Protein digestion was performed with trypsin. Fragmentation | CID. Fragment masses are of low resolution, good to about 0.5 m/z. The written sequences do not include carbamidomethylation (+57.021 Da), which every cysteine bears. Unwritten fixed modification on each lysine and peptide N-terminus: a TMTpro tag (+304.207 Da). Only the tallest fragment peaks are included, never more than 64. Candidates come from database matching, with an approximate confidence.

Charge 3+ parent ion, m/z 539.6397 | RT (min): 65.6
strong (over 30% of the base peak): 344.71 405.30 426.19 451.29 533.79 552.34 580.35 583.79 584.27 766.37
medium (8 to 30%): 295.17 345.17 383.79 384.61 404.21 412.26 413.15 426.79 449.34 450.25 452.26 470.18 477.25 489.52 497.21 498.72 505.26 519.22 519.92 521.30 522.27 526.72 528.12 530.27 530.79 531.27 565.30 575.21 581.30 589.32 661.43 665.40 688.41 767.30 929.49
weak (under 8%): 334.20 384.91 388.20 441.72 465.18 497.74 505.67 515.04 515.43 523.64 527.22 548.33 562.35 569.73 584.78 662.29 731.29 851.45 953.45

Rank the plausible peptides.
FHVYWEK
Probability: 99%

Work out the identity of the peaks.
b2²⁺ at 295.17, b3²⁺ at 344.71, b4²⁺ at 426.19, y1 at 451.29, y4²⁺ at 465.18, y5²⁺ at 515.04, b5²⁺ at 519.22, precursor-H2O³⁺ at 533.79, y2-H2O at 562.35, y2 at 580.35, y2 M+1 at 581.30, b6²⁺ at 584.27, b2 at 589.32, b3 at 688.41, y3 at 766.37, y3 M+1 at 767.30, b4 at 851.45, y4 at 929.49